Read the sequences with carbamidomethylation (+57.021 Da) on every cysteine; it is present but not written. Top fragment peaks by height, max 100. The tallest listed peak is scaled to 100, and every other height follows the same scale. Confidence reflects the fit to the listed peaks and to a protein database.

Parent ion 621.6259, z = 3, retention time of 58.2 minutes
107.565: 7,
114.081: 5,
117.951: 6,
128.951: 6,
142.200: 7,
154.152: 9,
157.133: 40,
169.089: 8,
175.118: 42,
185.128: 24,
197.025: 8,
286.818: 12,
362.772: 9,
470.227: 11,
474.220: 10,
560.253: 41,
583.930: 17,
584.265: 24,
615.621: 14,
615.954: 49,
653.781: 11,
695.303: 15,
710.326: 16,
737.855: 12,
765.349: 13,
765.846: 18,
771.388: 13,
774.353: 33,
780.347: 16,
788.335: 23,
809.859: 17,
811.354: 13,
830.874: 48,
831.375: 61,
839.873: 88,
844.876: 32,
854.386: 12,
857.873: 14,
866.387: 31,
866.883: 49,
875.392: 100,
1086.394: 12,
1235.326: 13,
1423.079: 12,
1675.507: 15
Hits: no confident match
Precursor neutral mass: 1861.856 Da

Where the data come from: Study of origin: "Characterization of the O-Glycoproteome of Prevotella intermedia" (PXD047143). The biological material was derived from Prevotella intermedia ATCC 25611 = DSM 20706. Prevotella intermedia was fractionated into membrane, soluble, detergent-extracted inner membrane and outer membrane vesicle samples to characterise its O-glycoproteome. Some membrane and vesicle samples were partially deglycosylated with trifluoromethanesulfonic acid. Proteins were separated by SDS-PAGE into 12 gel segments, digested and analysed by LC-MS/MS. Enzyme: trypsin. Instrument = Orbitrap Fusion Lumos.